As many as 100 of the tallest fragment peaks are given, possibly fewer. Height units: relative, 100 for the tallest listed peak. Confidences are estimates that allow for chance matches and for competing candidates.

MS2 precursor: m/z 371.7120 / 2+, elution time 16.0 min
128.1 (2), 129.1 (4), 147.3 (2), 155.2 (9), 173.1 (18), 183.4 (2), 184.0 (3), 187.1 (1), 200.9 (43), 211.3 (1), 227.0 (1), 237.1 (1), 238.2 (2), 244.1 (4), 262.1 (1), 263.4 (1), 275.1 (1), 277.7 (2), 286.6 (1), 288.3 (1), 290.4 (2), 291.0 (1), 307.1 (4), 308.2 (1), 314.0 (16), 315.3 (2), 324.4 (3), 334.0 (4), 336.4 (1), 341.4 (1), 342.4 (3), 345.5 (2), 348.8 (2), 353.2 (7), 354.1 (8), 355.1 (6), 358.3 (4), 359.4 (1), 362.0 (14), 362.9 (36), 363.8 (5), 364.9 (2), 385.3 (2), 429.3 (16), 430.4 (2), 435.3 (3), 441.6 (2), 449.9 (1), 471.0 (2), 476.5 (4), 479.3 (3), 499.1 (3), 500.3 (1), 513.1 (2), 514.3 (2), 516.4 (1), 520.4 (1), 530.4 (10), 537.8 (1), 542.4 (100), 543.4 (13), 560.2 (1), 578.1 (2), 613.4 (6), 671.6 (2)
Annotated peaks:
- 244.1: y2 +PK
- 358.3: y3 +N
- 429.3: y4 +A
- 542.4: y5 +L
- 200.9: b2 +AE
- 314.0: b3 +L
- 385.3: b4 +A
- 499.1: b5 +N
- 129.1: y1-H2O
- 173.1: a2
- 362.9: precursor-H2O++
- 359.4: y3 13C
- 430.4: y4 13C
- 543.4: y5 13C
Peptide: AELANPK [confident, 99%]
PTMs: none; Chemical formula: C32H55N9O11; Precursor error: +9.9 ppm; Cleavages seen: 4 of 6; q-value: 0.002; Protein: Dehydrogenase/reductase SDR family member 9 (DHRS9, Q9BPW9)

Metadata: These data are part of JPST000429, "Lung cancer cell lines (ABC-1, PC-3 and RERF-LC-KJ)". The sample under study is from Homo sapiens. Experimental condition: strain: ABC-1; material: cells; health: lung adenocarcinoma. Digest: trypsin. These are CID spectra acquired on LTQ Orbitrap. Fragment masses are of low resolution, good to about 0.5 m/z.